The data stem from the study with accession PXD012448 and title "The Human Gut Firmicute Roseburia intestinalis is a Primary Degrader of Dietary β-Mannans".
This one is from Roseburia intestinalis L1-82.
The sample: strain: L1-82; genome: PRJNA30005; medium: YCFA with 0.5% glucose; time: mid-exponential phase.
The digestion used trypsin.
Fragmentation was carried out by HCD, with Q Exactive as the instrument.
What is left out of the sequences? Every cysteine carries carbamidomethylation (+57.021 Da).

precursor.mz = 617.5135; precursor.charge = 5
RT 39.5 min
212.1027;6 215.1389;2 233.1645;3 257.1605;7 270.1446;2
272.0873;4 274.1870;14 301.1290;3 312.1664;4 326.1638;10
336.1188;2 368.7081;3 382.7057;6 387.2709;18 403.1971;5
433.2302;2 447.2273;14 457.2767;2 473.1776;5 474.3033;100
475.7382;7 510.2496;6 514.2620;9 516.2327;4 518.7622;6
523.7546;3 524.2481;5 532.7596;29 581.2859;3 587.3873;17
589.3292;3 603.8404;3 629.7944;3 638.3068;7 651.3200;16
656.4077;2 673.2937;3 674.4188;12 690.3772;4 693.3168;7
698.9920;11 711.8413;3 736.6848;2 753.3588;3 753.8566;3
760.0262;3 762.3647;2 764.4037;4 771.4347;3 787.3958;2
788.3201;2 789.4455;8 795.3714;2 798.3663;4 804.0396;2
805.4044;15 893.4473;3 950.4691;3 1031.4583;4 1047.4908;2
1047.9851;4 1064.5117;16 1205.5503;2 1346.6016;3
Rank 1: ERIDHLEGNPNFTVHYGDLSDSLSLVR
Confidence in the match: very high, 99%
Precursor error: +6.6 ppm; Cleavages seen: 18 of 26; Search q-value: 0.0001; Protein: GDP-mannose 4,6-dehydratase (gmd, C7G787); Position in protein: 42-68; Species: Roseburia intestinalis; Observed mass: 3082.531 Da; Residues whose order the peaks leave open: E1-D4, V14-D18, V26-R27
Peaks accounted for:
212.1027 int. NP
257.1605 y2-NH3
274.1870 y2
301.1290 int. HY
326.1638 b5^2+
336.1188 int. YGD
382.7057 b6^2+
387.2709 y3
447.2273 b7^2+
457.2767 y4-NH3
473.1776 int. HYGD
474.3033 y4
475.7382 b8^2+
514.2620 b4
523.7546 b9-H2O^2+
524.2481 b9-NH3^2+
532.7596 b9^2+
581.2859 b10^2+
587.3873 y5
629.7944 b11-NH3^2+
638.3068 b11^2+
651.3200 b5
656.4077 y6-H2O
674.4188 y6
698.9920 b18^3+
711.8413 b12^2+
736.6848 b19^3+
753.3588 b13-H2O^2+
753.8566 b13-NH3^2+
762.3647 b13^2+
764.4037 b6
771.4347 y7-H2O
789.4455 y7
804.0396 b21^3+
893.4473 b7
950.4691 b8
1047.4908 b9-NH3
1047.9851 b18^2+
1064.5117 b9
1205.5503 b21^2+